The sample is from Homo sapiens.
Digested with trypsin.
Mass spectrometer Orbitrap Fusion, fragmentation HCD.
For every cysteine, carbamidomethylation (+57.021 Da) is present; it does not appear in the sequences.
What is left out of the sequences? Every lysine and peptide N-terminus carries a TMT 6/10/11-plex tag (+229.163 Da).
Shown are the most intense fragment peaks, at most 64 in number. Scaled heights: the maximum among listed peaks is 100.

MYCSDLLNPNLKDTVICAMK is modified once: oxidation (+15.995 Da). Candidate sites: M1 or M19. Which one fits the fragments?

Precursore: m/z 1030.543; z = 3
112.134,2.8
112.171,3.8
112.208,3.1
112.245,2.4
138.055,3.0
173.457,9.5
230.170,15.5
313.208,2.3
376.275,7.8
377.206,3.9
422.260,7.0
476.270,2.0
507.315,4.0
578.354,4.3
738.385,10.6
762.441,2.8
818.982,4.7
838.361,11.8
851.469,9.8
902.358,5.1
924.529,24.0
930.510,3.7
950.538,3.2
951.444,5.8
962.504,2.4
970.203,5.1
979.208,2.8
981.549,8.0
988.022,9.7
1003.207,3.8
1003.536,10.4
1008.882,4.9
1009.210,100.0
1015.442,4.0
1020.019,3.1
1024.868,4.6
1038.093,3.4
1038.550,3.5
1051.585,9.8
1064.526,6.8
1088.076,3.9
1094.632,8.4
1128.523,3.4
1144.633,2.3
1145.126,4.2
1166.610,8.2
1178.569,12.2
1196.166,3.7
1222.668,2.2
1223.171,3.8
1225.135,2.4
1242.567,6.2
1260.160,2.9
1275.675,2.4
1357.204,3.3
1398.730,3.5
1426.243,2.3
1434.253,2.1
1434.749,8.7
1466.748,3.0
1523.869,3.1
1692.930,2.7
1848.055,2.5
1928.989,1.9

M1 fits y4 at 738.385, y12^2 at 924.529 and y7 at 1051.585; the alternative, M19, fails to. The site is M1, and the peptide is written M[Oxidation]YCSDLLNPNLKDTVICAMK.

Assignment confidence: confident
Peak annotations: whole tag (230.170); y1 (376.275); b1 (377.206); b2-CH4SO (476.270); y2 (507.315); y3 (578.354); y4 (738.385); y9^2 (762.441); y10^2 (818.982); b5-CH4SO (838.361); y5 (851.469); b5 (902.358); y12^2 (924.529); y6 (950.538); b6-CH4SO (951.444); b12^2 (962.504); y13^2 (981.549); precursor-CH4SO^3 (1009.210); b6 (1015.442); b13^2 (1020.019); precursor-NH3^3 (1024.868); y14^2 (1038.093); y7 (1051.585); b7-CH4SO (1064.526); y15^2 (1094.632); b7 (1128.523); y8 (1166.610); b8-CH4SO (1178.569); b8 (1242.567); y18^2 (1275.675); y19^2 (1357.204); y9 (1523.869); y12 (1848.055)